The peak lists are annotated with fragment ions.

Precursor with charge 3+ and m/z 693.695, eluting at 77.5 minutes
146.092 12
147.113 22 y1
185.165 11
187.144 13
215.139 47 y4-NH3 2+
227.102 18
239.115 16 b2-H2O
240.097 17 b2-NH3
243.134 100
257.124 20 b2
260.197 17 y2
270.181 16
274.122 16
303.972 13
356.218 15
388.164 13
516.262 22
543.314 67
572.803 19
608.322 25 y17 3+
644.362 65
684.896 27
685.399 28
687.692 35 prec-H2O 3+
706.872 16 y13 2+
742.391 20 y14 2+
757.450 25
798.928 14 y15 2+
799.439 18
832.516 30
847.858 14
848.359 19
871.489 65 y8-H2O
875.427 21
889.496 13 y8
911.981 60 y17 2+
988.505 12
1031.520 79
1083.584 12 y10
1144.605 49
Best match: QQPELASELGHSLNESVLK (confidence 0.90)
Intensity explained: 36% | Bonds covered: 8 of 18 | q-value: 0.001 | Protein match: ADP-ribosylation factor GTPase-activating protein 1 (ARFGAP1, F1MI54) | Position in protein: 245-263 | Organism: Bos taurus | Observed mass: 2078.063 Da | Order taken from the database: P3-E4, S7-L9, G10-H11, S12-V17

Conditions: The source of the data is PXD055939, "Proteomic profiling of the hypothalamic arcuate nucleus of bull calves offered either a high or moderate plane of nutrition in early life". The biological source of the sample is Bos taurus. Sample conditions: material: hypothalamic arcuate nucleus. Peptides were produced with trypsin as the protease. How were the spectra acquired? On Q Exactive HF, using HCD.